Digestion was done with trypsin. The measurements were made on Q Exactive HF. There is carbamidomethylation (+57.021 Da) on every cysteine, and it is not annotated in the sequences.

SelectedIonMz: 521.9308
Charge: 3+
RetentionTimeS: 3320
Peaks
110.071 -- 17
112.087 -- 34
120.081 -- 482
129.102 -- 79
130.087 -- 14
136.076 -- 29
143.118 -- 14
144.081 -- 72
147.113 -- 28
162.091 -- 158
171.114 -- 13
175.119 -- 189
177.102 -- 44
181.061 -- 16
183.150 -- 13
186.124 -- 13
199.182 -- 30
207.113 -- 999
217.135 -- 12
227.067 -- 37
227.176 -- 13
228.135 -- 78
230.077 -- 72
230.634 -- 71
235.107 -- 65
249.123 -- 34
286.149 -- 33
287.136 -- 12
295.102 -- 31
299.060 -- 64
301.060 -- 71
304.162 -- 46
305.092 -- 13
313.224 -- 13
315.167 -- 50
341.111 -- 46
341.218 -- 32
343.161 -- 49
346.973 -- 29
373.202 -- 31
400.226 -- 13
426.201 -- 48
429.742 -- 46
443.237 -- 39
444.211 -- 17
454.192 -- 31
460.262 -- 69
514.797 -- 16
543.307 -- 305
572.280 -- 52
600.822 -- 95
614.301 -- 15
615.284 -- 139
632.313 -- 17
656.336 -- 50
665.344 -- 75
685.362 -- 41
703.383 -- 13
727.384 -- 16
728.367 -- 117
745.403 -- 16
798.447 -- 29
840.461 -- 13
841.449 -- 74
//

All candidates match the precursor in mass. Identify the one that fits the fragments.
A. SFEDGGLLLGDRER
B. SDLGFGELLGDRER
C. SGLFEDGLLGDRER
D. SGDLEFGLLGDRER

SFEDGGLLLGDRER (A). For the b and y ions, the match counts are 13 for A, 8 for B, 8 for C and 8 for D.

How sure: high
Peaks accounted for: 207.113 = a2 | 120.081 = imm F | 543.307 = y10 2+ | 175.119 = y1 | 615.284 = y5-NH3 | 728.367 = y6-NH3 | 600.822 = y11 2+ | 228.135 = internal GGL | 665.344 = y12 2+ | 841.449 = y7-NH3 | 230.077 = internal DGG | 230.634 = y3 2+ | 460.262 = y3 | 235.107 = b2 | 656.336 = y12-H2O 2+ | 343.161 = internal DGGL | 304.162 = y2 | 429.742 = y7 2+ | 443.237 = y3-NH3 | 112.087 = imm R-NH3 | 286.149 = y2-H2O | 341.218 = internal GGLL | 373.202 = y6 2+ | 199.182 = internal LL-CO | 632.313 = y5 | 727.384 = y6-H2O | 745.403 = y6 | 514.797 = y9 2+ | 614.301 = y5-H2O | 143.118 = internal GL-CO | 840.461 = y7-H2O | 171.114 = internal GL | 227.176 = internal LL | 287.136 = y2-NH3